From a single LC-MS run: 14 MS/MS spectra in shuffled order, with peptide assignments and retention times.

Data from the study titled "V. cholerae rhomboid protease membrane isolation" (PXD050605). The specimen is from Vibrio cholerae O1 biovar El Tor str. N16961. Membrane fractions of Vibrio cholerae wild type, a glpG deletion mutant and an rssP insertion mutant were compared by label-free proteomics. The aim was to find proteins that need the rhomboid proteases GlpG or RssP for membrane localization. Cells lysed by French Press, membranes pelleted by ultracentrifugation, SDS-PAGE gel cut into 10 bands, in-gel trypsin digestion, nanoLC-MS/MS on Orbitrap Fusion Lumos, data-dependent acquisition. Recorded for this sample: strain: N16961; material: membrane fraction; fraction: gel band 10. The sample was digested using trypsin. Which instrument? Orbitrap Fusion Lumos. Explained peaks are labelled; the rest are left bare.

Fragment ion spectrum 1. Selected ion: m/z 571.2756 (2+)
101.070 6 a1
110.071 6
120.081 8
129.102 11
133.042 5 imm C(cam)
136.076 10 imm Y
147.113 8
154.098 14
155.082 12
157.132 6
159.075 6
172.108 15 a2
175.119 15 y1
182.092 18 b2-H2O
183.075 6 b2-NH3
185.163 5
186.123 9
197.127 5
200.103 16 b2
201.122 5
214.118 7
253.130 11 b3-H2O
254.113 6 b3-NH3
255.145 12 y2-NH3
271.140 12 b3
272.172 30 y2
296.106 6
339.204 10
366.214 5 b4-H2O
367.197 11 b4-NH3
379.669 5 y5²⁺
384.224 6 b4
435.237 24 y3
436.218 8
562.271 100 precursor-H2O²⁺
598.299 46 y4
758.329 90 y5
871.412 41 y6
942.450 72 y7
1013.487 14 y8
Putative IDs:
1. QAALC[Carbamidomethyl]YYPR: 99%
Elution time: 17.1 minutes

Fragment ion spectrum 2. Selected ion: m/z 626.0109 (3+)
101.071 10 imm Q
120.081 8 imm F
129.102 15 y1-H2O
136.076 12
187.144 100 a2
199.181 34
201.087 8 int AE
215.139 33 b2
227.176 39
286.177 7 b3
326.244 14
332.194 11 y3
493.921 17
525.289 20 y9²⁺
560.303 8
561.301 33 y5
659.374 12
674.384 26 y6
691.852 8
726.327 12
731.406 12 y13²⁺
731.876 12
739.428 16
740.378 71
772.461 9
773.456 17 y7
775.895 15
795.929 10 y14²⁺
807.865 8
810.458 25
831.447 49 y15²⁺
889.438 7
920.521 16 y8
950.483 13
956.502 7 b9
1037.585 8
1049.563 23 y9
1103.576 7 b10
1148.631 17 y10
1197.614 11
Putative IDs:
1. TLAEGQKVEFVITQGQK: 99%
Elution time: 20.0 minutes

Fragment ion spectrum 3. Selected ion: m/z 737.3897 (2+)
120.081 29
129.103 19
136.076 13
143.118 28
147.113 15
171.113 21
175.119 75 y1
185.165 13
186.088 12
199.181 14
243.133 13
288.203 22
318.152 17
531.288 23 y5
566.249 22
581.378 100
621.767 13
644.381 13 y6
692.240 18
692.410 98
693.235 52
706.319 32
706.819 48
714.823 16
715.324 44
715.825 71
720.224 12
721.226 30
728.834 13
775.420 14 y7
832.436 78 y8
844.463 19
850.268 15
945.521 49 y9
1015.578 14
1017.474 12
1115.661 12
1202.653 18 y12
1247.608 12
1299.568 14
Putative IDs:
1. GDVSGLIGMIGPTTR: 99%
Elution time: 22.5 minutes

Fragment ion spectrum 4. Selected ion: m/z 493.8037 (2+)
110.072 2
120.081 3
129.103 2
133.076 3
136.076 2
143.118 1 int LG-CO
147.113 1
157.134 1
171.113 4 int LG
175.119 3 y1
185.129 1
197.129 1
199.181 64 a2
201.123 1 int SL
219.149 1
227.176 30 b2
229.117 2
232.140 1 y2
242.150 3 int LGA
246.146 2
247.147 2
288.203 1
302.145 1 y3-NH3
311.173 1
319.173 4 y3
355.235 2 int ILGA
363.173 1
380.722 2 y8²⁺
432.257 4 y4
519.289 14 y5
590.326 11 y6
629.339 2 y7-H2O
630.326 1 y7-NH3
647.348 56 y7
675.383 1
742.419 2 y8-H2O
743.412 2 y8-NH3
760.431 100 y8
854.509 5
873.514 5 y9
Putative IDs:
1. LILGASLSGR: 99%
Elution time: 19.9 minutes

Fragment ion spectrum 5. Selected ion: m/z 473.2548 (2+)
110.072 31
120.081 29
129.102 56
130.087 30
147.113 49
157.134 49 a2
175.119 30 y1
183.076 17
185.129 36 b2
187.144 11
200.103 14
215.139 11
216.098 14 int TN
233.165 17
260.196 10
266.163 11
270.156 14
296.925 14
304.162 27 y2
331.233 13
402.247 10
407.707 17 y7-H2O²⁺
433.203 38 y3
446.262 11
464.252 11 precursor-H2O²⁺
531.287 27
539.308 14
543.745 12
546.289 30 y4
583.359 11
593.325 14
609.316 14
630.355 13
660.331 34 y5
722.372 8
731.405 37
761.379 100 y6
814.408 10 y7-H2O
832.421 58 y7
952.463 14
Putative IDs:
1. LATNIEER: 99%
Elution time: 13.6 minutes

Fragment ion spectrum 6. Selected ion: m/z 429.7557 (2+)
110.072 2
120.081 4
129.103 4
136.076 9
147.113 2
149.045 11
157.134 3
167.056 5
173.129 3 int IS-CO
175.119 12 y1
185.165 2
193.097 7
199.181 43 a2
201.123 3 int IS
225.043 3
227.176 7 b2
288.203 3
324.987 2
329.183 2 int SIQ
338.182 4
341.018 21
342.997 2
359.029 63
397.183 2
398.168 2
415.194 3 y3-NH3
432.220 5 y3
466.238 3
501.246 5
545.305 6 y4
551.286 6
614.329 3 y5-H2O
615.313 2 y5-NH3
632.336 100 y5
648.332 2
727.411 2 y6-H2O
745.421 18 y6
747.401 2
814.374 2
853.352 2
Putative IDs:
1. IISIQER: 99%
Elution time: 15.2 minutes

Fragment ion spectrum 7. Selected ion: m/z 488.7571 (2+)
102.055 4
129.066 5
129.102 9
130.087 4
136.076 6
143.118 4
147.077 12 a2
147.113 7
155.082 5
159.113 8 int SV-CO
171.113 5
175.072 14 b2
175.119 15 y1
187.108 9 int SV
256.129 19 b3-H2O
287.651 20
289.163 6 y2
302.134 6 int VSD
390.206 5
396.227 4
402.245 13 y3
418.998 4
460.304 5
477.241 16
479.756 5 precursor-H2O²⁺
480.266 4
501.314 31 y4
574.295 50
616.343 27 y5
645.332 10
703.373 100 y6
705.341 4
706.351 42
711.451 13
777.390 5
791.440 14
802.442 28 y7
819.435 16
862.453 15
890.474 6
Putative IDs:
1. SSVSDVINR: 99%
Elution time: 15.2 minutes

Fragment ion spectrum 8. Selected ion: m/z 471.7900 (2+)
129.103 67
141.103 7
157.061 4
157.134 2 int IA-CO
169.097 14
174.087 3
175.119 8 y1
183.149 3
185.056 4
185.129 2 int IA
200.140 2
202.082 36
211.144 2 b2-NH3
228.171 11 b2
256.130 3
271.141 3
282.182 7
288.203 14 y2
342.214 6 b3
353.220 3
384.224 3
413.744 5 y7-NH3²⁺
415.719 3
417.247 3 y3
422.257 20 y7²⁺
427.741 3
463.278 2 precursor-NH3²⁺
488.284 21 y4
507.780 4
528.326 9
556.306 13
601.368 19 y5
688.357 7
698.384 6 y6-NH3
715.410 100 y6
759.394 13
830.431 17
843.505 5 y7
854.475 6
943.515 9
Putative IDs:
1. VKNIAELR: 99%
Elution time: 14.0 minutes

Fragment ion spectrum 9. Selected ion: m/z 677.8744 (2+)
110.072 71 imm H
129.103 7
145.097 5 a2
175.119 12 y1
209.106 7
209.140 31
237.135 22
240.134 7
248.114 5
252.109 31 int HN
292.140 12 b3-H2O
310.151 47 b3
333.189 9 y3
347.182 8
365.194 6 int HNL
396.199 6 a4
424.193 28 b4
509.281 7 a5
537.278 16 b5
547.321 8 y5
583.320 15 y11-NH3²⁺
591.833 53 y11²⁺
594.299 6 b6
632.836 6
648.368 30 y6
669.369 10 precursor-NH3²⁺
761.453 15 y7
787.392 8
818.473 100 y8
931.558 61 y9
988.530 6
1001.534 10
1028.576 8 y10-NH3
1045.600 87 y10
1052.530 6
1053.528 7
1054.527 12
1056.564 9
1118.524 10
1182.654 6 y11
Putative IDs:
1. TAHNLGITTIASR: 99%
Elution time: 16.7 minutes

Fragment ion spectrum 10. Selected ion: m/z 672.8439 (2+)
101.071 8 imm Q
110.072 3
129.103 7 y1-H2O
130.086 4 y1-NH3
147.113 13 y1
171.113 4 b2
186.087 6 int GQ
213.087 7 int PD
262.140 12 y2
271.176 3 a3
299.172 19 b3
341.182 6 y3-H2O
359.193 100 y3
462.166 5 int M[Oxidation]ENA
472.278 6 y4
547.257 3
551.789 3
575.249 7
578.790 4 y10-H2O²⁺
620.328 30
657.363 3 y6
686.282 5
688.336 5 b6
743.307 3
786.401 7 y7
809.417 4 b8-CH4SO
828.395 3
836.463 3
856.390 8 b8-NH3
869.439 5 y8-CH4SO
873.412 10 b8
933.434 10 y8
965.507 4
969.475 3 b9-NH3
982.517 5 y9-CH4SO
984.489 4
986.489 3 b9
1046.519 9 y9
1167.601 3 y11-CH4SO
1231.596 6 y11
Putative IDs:
1. IGQLM[Oxidation]ENAIPDK: 99%
Elution time: 17.0 minutes

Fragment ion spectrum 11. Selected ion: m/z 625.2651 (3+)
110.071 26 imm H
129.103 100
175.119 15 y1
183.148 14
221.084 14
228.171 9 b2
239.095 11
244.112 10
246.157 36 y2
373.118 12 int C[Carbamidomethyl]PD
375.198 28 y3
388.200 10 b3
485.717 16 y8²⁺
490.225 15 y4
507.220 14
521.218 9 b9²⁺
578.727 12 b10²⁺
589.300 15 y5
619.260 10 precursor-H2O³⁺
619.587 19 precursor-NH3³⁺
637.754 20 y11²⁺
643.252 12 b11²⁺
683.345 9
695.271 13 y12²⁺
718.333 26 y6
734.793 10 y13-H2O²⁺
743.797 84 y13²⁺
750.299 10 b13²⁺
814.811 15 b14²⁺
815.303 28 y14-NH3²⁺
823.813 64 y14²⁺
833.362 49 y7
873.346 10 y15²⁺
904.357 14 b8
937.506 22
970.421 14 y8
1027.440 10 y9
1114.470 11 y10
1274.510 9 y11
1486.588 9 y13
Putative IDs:
1. KVC[Carbamidomethyl]PDC[Carbamidomethyl]SGHDEVDEAR: 99%
Elution time: 12.5 minutes

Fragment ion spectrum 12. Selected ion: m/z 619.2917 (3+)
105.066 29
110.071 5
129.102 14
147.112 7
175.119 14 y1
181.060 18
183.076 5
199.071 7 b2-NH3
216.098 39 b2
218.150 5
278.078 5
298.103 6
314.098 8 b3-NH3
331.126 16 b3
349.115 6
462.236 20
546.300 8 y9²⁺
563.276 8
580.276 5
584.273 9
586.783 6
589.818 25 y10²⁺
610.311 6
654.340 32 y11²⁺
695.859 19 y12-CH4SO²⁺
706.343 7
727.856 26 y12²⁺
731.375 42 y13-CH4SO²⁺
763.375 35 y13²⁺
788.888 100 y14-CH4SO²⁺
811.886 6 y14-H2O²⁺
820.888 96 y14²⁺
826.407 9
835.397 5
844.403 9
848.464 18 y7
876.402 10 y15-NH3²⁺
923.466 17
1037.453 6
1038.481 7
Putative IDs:
1. SQDAM[Oxidation]ESSRPYAQTIR: 99%
Elution time: 14.0 minutes

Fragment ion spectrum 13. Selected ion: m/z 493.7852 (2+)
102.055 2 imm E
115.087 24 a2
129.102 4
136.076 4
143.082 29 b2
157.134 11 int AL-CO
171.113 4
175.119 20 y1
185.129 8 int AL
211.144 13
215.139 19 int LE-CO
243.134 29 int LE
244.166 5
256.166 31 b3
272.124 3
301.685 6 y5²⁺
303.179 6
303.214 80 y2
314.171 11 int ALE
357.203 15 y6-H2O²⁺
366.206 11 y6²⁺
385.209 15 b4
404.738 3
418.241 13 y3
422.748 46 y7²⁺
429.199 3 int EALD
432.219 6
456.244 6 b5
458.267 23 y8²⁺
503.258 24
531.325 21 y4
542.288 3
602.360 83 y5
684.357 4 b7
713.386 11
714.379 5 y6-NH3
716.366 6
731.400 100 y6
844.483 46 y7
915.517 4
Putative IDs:
1. AALEALDKR: 99%
Elution time: 14.1 minutes

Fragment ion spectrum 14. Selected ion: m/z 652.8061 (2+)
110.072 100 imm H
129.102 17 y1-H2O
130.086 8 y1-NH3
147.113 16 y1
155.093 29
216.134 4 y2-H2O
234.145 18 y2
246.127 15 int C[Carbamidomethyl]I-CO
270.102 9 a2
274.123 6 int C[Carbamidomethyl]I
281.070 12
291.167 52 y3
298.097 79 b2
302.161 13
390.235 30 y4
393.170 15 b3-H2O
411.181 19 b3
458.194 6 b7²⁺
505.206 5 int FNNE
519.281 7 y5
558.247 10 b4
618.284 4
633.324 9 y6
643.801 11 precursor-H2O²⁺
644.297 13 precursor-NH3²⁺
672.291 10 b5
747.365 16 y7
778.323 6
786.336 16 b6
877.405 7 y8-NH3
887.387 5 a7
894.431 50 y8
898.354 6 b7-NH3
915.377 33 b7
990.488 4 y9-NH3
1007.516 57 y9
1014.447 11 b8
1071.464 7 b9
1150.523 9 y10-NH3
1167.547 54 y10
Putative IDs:
1. HC[Carbamidomethyl]IFNNEVGSK: 99%
Elution time: 14.8 minutes